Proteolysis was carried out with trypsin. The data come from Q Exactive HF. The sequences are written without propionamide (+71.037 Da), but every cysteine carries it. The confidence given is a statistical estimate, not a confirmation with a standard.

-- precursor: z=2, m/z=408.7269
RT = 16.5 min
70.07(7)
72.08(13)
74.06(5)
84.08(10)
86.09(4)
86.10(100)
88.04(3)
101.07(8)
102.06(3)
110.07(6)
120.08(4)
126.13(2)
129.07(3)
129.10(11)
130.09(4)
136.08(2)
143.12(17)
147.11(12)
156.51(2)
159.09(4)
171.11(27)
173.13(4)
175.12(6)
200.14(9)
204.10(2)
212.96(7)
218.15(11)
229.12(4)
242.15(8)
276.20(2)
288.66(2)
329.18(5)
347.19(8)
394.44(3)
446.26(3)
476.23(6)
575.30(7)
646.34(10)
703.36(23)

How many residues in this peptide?
Length: 8 residues.

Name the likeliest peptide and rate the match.
LGAVEEAK 0.99

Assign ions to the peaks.
72.08 -> imm(V), 84.08 -> imm(K-NH3), 86.10 -> imm(L/I), 101.07 -> internal-GA-CO, 102.06 -> imm(E), 129.07 -> internal-GA, 129.10 -> y1-H2O, 130.09 -> y1-NH3, 143.12 -> a2, 147.11 -> y1, 171.11 -> b2, 200.14 -> y2-H2O, 218.15 -> y2, 229.12 -> internal-VE, 242.15 -> b3, 329.18 -> y3-H2O, 347.19 -> y3, 476.23 -> y4, 575.30 -> y5, 646.34 -> y6, 703.36 -> y7